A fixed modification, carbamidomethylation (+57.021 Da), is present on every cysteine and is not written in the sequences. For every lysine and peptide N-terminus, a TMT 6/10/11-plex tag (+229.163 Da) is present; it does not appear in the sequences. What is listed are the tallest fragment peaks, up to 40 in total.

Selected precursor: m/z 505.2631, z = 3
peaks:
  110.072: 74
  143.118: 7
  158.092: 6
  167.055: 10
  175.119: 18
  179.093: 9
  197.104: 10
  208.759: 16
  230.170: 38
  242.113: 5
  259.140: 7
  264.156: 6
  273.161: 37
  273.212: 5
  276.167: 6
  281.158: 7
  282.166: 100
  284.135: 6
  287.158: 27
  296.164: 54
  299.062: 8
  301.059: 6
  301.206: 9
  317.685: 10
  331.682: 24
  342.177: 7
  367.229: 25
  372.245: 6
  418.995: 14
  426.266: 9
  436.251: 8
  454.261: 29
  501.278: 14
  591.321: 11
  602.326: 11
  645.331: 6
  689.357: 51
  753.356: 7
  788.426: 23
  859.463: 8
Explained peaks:
175.119  y1
276.167  y2
753.356  y7
367.229  b1
454.261  b2
591.321  b3
296.164  b3^2
331.682  b4^2
158.092  y1-NH3
259.140  y2-NH3
501.278  y5-CH4SO
602.326  y6-CH4SO
689.357  y7-CH4SO
788.426  y8-CH4SO
859.463  y9-CH4SO
436.251  b2-H2O
287.158  b3-H2O^2
426.266  a2
110.072  imm H
230.170  cleaved tag
Putative peptide: HSHAVSTAAM[Oxidation]TR (99%)
Bonds covered: 7 of 11
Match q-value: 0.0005
From protein: Host cell factor 1 (HCFC1, P51610)
Protein positions: 1233-1244
Neutral mass: 1512.767 Da
Order not shown by the fragments: S6-M10

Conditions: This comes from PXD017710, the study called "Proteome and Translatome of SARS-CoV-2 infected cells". Material from Homo sapiens was analysed. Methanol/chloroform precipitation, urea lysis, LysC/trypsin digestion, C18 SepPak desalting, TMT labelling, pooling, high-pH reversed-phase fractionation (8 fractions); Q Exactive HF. Experimental condition: run type: fraction series; material: cells; fraction: 7. The protease used was trypsin. The spectra come from Q Exactive HF, and fragmentation was by HCD.